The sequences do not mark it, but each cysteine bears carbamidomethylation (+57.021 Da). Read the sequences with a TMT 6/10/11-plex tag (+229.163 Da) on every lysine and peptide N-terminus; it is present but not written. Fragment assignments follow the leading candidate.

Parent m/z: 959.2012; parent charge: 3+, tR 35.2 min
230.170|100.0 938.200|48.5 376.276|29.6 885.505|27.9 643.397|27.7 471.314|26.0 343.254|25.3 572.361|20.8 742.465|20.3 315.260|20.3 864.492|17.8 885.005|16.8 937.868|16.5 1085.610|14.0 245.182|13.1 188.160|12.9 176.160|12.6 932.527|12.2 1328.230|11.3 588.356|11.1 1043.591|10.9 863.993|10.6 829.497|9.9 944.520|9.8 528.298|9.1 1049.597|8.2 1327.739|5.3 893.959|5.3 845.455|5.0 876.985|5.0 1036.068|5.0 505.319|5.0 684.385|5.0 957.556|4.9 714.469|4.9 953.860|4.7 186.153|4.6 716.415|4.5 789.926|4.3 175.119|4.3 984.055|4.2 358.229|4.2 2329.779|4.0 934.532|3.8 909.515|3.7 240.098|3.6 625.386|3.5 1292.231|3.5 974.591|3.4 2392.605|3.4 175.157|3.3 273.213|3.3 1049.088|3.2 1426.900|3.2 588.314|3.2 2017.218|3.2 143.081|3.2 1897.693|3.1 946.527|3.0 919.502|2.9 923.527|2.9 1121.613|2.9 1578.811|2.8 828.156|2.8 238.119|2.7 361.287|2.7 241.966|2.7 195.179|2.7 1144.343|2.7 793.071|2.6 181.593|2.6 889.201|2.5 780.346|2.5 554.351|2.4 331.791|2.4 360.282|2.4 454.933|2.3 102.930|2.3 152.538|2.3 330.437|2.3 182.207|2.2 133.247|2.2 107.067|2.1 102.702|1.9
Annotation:
- y1, 376.276
- y2, 505.319
- b1, 343.254
- b2, 471.314
- b3, 572.361
- b4, 643.397
- b5, 742.465
- b6, 829.497
- b7, 957.556
- b8, 1085.610
- b12(2+), 885.005
- b13(2+), 934.532
- y3-64, 588.356
- y4-64, 716.415
- y5-64, 845.455
- y6-64, 944.520
- y7-64, 1043.591
- b3-18, 554.351
- b4-18, 625.386
- a1, 315.260
- a5, 714.469
- parent-64(3+), 937.868
- int PNKD, 684.385
- intact tag, 230.170
- b12(2+)+i, 885.505
- parent-64(3+)+i, 938.200
Top candidate: LQTAVSQQPNKDVVEQM(+15.99)EK 0.99
Monoisotopic mass: 2874.5729 Da | Precursor error: +3.1 ppm | Share of listed intensity explained: 64% | Bond coverage: 12 of 18 | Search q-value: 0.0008 | Neutral mass: 2874.582 Da | Residues the ladder does not order: P9-D12, V14-M17

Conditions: The analysed material came from Mus musculus. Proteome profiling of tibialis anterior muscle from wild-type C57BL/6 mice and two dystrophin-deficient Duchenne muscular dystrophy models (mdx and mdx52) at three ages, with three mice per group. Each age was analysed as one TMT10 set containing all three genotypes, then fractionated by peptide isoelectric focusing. The protease used was trypsin. MS2 spectra: HCD, acquired on Q Exactive.